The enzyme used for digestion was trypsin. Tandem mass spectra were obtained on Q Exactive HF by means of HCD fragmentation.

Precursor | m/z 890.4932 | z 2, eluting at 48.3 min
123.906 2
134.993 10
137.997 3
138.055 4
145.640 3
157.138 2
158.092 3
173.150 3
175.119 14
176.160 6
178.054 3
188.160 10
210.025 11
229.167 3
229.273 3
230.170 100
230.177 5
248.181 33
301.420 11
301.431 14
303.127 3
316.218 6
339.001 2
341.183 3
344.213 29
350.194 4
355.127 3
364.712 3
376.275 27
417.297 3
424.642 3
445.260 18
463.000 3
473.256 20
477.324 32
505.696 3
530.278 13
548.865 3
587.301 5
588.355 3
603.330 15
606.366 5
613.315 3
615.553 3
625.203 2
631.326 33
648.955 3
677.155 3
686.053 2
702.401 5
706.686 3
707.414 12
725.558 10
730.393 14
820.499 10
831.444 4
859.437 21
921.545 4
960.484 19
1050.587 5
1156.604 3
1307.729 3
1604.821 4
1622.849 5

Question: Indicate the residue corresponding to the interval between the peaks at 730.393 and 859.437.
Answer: The spacing of 129.044 matches glutamate (E), whose residue mass is 129.043.

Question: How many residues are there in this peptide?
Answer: The peptide is 12 residues long.

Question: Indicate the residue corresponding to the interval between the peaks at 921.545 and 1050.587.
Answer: The gap comes to 129.042. The residue that fits is glutamate (E), residue mass 129.043.

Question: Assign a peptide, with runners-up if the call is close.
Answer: {"[TMT6plex]-NEGTVETLTETK[TMT6plex]": 0.99}

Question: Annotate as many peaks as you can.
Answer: {"376.275": "y1+", "477.324": "y2+", "606.366": "y3+", "707.414": "y4+", "820.499": "y5+", "921.545": "y6+", "1050.587": "y7+", "1307.729": "y10+", "344.213": "b1+", "473.256": "b2+", "530.278": "b3+", "631.326": "b4+", "730.393": "b5+", "859.437": "b6+", "960.484": "b7+", "588.355": "y3-H2O+", "613.315": "b4-H2O+", "1156.604": "b9-H2O+", "316.218": "a1+", "445.260": "a2+", "603.330": "a4+", "702.401": "a5+", "831.444": "a6+", "230.170": "cleaved tag"}

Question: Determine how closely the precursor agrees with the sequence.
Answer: The theoretical value, m/z 890.4907, yields a relative error of +2.9 ppm.

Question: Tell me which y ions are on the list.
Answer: y1, y2, y3, y4, y5, y6, y7 and y10.

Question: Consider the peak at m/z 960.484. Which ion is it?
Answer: m/z 960.484 is assigned as b7+, that is, the first 7 residues (NEGTVET), charge 1+.